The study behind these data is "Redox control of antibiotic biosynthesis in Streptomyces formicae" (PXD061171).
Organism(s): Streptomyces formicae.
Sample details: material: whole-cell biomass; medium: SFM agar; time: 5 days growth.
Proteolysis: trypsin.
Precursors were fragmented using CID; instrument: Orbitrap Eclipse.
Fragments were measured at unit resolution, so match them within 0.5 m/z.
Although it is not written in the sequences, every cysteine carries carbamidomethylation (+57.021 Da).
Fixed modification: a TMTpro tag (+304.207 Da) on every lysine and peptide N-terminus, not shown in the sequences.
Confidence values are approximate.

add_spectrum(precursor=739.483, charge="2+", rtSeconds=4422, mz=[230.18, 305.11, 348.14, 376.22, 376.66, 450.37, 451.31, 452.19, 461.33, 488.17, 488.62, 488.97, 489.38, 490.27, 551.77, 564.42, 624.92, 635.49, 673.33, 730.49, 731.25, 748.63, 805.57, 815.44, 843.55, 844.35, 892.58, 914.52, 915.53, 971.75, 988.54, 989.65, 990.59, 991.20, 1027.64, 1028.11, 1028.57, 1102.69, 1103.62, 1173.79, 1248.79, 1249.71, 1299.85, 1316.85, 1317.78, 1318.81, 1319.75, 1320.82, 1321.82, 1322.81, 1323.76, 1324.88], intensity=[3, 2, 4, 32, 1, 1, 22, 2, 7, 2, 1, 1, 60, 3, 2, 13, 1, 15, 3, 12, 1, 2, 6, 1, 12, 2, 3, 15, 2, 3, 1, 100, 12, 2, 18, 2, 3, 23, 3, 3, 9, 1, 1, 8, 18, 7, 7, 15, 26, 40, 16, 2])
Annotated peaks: 451.31 [y1 +K], 564.42 [y2 +L], 635.49 [y3 +A], 805.57 [y5 +GI], 892.58 [y6 +S], 989.65 [y7 +P], 1102.69 [y8 +L], 551.77 [y8 2+], 376.22 [b1 +A], 489.38 [b2 +L], 673.33 [b4 +PS], 843.55 [b6 +GI], 914.52 [b7 +A], 1027.64 [b8 +L], 971.75 [y7-H2O], 348.14 [a1], 461.33 [a2], 452.19 [y1 isotope], 490.27 [b2 isotope], 915.53 [b7 isotope], 990.59 [y7 isotope], 1103.62 [y8 isotope]
Proposed sequence: ALPSGIALK [0.99]
PTMs: only the fixed ones
Calculated mass: 1476.9525 Da
Share of listed intensity explained: 65%
Cleavages seen: 7 of 8